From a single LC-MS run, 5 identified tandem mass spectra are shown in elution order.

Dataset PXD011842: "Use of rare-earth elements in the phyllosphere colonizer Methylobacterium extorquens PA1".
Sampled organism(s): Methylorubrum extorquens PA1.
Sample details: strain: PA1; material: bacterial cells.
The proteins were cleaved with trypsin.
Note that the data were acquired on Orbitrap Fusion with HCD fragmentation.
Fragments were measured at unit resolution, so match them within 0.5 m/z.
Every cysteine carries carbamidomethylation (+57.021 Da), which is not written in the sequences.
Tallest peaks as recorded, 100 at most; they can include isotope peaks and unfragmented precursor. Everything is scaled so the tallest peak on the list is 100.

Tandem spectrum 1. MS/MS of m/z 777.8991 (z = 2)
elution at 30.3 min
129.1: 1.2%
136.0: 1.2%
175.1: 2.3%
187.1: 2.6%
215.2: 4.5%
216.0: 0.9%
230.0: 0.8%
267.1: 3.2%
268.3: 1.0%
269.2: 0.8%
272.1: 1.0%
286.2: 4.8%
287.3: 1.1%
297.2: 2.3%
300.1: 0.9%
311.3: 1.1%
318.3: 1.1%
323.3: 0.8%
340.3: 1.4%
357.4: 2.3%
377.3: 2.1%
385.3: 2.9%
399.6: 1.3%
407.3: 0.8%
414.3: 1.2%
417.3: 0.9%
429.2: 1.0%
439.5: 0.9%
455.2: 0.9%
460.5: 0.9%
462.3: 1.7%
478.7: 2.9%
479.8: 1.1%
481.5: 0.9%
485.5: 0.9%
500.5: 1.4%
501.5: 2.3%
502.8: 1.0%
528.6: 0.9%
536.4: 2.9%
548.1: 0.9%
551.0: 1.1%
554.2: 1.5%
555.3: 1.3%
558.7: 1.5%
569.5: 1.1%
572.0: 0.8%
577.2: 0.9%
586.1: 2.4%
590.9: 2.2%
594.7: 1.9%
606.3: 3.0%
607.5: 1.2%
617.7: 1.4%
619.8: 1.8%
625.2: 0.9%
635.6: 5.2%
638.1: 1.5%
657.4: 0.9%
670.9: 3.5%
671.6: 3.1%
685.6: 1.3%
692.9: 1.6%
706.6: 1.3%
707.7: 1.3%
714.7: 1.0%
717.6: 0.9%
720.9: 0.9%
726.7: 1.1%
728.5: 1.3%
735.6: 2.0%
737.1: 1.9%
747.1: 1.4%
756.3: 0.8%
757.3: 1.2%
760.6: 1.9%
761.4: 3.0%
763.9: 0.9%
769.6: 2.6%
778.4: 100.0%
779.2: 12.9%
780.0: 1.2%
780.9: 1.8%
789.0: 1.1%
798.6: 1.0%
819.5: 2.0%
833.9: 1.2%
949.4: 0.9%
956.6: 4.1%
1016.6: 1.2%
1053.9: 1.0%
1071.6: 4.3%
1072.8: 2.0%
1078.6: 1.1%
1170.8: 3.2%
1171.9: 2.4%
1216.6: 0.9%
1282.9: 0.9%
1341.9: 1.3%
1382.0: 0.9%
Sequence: TLAVVDHNVQTSDR [0.99]
Identified fragments:
* 175.1 = y1
* 187.1 = a2
* 215.2 = b2
* 286.2 = b3
* 377.3 = y3
* 385.3 = b4
* 478.7 = y8++
* 536.4 = y9++
* 586.1 = y10++
* 606.3 = y5
* 635.6 = y11++
* 670.9 = y12++
* 819.5 = y7
* 956.6 = y8
* 1071.6 = y9
* 1072.8 = y9 isotope
* 1170.8 = y10
* 1171.9 = y10 isotope

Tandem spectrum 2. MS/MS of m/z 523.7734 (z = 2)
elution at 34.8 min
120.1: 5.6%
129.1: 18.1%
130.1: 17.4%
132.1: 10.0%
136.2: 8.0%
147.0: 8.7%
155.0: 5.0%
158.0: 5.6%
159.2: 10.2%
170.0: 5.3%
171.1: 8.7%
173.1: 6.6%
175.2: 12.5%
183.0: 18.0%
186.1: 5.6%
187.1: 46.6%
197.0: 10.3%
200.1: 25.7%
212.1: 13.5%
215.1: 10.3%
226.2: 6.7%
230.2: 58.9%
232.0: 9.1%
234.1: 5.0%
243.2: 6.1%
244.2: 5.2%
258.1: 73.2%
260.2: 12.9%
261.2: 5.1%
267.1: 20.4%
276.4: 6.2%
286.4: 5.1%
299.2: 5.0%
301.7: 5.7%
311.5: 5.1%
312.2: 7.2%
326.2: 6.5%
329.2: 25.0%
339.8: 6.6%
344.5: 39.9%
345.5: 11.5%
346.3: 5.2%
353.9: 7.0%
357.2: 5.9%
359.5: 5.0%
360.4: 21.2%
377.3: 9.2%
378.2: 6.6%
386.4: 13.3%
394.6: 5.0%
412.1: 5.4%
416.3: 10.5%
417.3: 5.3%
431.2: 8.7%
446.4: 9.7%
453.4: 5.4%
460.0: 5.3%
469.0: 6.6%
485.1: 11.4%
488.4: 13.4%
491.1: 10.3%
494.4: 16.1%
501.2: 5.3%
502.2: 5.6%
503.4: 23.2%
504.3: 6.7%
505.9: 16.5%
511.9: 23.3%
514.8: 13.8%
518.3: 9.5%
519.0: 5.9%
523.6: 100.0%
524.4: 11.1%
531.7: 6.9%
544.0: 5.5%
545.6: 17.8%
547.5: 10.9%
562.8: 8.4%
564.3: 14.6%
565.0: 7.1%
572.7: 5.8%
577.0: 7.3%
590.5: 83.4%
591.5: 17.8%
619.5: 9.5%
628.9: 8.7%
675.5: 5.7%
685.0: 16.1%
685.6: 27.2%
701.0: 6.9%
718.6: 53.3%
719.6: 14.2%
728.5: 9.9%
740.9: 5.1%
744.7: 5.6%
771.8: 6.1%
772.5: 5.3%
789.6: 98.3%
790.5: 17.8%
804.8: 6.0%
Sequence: AWAQSSALGR [0.99]
Identified fragments:
* 159.2 = W immonium
* 175.2 = y1
* 230.2 = a2
* 258.1 = b2
* 329.2 = b3
* 416.3 = y4
* 488.4 = y9++
* 503.4 = y5
* 504.3 = y5 isotope
* 514.8 = parent-H2O++
* 590.5 = y6
* 591.5 = y6 isotope
* 718.6 = y7
* 719.6 = y7 isotope
* 772.5 = y8-NH3
* 789.6 = y8
* 790.5 = y8 isotope

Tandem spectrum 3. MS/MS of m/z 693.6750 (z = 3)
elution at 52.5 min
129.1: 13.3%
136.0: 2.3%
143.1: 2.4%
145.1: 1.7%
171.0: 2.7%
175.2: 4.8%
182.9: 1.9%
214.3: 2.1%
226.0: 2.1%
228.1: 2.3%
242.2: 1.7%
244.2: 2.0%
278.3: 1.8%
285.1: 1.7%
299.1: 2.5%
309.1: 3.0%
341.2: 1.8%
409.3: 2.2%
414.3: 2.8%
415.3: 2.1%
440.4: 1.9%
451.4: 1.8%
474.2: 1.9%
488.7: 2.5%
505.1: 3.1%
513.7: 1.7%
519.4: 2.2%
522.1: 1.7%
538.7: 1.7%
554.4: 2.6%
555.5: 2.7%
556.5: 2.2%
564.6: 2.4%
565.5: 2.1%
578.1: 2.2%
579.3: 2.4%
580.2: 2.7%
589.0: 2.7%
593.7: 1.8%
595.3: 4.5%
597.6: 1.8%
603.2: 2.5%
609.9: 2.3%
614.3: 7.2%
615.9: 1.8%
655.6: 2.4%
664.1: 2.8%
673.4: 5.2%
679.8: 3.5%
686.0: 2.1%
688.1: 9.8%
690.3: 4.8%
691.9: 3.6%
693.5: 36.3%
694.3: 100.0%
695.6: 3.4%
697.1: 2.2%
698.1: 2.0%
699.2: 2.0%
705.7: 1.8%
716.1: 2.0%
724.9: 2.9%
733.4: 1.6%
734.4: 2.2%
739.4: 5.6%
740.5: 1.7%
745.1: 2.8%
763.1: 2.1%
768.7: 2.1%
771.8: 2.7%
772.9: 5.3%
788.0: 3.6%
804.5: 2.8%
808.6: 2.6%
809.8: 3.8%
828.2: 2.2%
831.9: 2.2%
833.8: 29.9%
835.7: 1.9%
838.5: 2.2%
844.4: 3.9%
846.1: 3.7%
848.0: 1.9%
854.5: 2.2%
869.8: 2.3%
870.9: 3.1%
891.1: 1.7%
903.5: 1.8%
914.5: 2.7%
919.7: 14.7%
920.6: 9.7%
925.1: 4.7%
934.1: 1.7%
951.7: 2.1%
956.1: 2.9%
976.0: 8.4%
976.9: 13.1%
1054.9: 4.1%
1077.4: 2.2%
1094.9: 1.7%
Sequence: KLGDPSRPQEELDYFER [0.99]
Identified fragments:
* 136.0 = Y immonium
* 175.2 = y1
* 214.3 = a2
* 242.2 = b2
* 299.1 = b3
* 414.3 = b4
* 580.2 = b6-H2O
* 614.3 = y4
* 833.8 = y13++
* 891.1 = y14++
* 919.7 = y15++
* 976.0 = y16++

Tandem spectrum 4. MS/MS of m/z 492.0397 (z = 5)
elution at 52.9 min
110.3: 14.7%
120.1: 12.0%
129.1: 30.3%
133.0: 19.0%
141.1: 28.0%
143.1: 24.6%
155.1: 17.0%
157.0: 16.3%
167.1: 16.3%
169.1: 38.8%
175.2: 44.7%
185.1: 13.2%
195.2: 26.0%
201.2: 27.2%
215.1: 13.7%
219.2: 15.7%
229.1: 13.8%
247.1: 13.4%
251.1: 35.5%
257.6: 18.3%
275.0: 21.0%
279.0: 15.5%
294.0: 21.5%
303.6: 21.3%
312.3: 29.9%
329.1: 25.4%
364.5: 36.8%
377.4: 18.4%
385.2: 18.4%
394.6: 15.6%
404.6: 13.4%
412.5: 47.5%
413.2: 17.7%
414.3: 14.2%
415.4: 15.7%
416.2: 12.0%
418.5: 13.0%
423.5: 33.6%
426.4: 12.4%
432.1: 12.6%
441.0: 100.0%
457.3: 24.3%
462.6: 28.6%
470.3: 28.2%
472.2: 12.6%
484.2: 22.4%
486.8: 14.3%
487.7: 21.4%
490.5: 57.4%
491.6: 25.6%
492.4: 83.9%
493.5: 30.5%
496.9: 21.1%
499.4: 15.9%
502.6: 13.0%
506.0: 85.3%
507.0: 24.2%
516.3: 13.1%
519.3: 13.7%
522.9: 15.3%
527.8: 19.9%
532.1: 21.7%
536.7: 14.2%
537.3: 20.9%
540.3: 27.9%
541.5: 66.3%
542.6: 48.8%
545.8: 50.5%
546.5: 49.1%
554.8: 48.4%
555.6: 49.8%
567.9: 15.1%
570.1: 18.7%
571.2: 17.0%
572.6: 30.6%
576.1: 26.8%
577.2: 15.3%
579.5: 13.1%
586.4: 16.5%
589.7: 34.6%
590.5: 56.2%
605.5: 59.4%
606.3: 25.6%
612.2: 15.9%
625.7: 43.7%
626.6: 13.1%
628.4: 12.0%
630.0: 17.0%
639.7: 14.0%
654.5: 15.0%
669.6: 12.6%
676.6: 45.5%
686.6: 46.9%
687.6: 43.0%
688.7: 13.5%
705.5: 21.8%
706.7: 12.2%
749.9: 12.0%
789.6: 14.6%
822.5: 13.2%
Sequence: APCVGLCDHAPAVEVGHNFLHR [0.99]
Identified fragments:
* 110.3 = H immonium
* 120.1 = F immonium
* 169.1 = b2
* 175.2 = y1
* 312.3 = y2
* 329.1 = b3
* 412.5 = y6++
* 441.0 = y7++
* 506.0 = b9++
* 541.5 = b10++
* 572.6 = y4
* 589.7 = b11++
* 625.7 = b12++
* 686.6 = y5

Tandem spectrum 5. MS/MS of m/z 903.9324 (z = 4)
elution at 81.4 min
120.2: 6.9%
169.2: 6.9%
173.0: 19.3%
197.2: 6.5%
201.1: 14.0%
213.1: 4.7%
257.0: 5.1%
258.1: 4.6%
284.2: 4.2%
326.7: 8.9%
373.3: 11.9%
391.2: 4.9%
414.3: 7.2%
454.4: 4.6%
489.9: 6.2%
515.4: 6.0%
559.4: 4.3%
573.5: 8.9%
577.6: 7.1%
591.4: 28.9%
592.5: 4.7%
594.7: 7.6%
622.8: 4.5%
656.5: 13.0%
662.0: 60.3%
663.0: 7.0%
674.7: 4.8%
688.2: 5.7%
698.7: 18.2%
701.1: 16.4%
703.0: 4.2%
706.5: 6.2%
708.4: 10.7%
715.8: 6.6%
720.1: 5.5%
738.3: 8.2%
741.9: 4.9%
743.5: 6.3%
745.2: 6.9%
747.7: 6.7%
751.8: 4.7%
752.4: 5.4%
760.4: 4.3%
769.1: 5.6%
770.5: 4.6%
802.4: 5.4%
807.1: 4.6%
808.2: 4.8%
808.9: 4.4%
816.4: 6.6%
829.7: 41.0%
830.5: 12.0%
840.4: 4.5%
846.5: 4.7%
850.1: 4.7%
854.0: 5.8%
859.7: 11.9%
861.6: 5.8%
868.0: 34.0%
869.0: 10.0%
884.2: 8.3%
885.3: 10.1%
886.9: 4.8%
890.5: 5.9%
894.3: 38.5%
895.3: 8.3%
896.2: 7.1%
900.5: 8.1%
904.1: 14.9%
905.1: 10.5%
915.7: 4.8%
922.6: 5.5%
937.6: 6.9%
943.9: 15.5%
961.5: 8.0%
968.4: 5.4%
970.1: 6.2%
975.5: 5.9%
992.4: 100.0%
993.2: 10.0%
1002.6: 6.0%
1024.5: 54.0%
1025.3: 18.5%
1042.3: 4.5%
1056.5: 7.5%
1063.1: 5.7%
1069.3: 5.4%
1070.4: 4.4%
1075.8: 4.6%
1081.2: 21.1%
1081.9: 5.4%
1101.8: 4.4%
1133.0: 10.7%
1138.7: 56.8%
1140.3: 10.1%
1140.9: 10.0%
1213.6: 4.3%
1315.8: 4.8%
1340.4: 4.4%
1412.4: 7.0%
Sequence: AEGDGLFDRPEWEQPVEGAEPDRAALADTPFAR [0.99]
Identified fragments:
* 120.2 = F immonium
* 173.0 = a2
* 201.1 = b2
* 373.3 = b4
* 573.5 = y5-H2O
* 591.4 = y5
* 592.5 = y5 isotope
* 662.0 = y19+++
* 701.1 = y13++
* 706.5 = y6
* 760.4 = y7-NH3
* 829.7 = y16++
* 890.5 = y8
* 894.3 = y17++
* 943.9 = y18++
* 992.4 = y19++
* 1024.5 = y27+++
* 1081.2 = y29+++
* 1138.7 = y31+++